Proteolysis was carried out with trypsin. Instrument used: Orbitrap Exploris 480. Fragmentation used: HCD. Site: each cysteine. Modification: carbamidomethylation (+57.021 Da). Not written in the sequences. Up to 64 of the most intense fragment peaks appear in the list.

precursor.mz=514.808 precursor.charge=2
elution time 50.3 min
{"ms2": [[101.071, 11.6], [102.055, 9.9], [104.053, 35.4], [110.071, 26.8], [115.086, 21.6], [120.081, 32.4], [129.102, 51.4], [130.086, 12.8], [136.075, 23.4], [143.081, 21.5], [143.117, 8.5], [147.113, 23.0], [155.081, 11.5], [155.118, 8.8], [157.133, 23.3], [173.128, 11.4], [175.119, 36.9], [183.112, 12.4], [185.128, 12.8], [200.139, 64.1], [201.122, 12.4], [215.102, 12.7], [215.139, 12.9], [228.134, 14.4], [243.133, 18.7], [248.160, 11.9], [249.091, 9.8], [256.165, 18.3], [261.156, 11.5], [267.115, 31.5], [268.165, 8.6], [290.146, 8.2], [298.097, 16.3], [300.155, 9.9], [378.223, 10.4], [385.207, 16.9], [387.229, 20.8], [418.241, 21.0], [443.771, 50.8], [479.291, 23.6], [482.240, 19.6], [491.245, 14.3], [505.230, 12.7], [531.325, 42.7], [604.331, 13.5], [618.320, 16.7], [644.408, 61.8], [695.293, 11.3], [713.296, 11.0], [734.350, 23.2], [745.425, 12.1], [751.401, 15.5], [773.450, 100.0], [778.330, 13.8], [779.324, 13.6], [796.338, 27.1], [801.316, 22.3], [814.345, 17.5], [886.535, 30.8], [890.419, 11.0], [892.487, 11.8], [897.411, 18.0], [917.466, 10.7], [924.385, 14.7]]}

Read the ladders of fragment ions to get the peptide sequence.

The precursor ion at m/z 514.808 carries charge 2+, so its neutral mass is 1027.601 Da.

Stepping through the y ions from the C-terminus, beginning from water plus a proton (19.018):
y1 175.119: +156.101 = R
y2 290.146: +115.027 = D
y3 418.241: +128.095 = K
y4 531.325: +113.084 = L/I
y5 644.408: +113.083 = L/I
y6 773.450: +129.042 = E
y7 886.535: +113.085 = L/I
Spacing between the final y ion and MH+: 142.07 = perhaps A + A

b fragments, read from the N-terminus, starting with one proton (1.007):
b2 143.081: +142.074 = perhaps A + A
b3 256.165: +113.084 = L/I
b4 385.207: +129.042 = E

Partial sequence: [gap 142.074]LELLKDR. Leu and Ile weigh the same, so both are written L.

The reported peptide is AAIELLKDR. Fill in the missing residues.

Gap 142.074 -> AA (142.074)
The whole peptide comes to 1027.603 Da, against 1027.601 measured.

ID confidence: 0.99
Fragment annotation: 102.055 immonium E | 115.086 a(2)+ | 143.081 b(2)+ | 175.119 y(1)+ | 256.165 b(3)+ | 290.146 y(2)+ | 378.223 y(6)-H2O++ | 385.207 b(4)+ | 387.229 y(6)++ | 418.241 y(3)+ | 443.771 y(7)++ | 479.291 y(8)++ | 531.325 y(4)+ | 644.408 y(5)+ | 773.450 y(6)+ | 886.535 y(7)+